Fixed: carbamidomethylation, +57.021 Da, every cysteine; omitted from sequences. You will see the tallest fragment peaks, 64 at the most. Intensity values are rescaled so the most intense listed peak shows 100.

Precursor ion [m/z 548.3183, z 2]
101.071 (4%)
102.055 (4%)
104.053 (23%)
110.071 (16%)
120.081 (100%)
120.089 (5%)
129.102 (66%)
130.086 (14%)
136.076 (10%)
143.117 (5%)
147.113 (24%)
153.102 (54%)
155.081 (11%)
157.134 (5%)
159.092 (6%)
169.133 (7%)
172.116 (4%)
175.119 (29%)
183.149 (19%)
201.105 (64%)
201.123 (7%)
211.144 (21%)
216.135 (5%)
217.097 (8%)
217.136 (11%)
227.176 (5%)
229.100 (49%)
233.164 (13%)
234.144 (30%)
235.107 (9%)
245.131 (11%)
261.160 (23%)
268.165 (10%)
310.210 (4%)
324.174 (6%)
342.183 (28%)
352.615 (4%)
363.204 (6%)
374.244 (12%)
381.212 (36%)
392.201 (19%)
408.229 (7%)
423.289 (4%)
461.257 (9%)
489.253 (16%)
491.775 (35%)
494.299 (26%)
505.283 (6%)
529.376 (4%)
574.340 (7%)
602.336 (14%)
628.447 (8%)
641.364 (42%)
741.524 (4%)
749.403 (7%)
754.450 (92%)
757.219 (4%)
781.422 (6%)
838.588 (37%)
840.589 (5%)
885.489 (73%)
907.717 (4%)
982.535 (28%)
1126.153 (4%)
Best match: IPMLFLFSK (confidence 0.99)
Formula: C55H86N10O11S; Calculated mass: 1094.6198 Da; Precursor mass error: +2.0 ppm; Matched intensity: 77%; Cleavages seen: 8 of 8; From protein: ER degradation-enhancing alpha-mannosidase-like protein 3 (EDEM3, Q9BZQ6); Location: 762-770; Species: Homo sapiens; Observed mass: 1094.622 Da
Interpreted peaks: immonium F at 120.081, y6 at 754.450, y7 at 885.489, y1-H2O at 129.102, int(PM-CO) at 201.105, int(PM) at 229.100, y5 at 641.364, y3 at 381.212, y8++ at 491.775, y2 at 234.144, y8 at 982.535, b3 at 342.183, y4 at 494.299, y1 at 147.113, immonium M at 104.053, int(LF) at 261.160, b2 at 211.144, a2 at 183.149, int(MLF) at 392.201, int(PMLF) at 489.253, b5 at 602.336, y1-NH3 at 130.086, int(LF-CO) at 233.164, int(LFL) at 374.244, int(ML) at 245.131, int(ML-CO) at 217.136, int(FS) at 235.107, int(FS-H2O) at 217.097, int(PMLFLF) at 749.403, a5 at 574.340, int(FLF) at 408.229, int(MLFL) at 505.283, b3-H2O at 324.174, y3-H2O at 363.204, y2-H2O at 216.135

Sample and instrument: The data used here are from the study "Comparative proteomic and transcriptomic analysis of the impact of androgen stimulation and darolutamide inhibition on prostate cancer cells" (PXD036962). The biological material was derived from Homo sapiens. The peptides come from proteins digested with trypsin. The spectra come from Q Exactive Plus, and fragmentation was by HCD.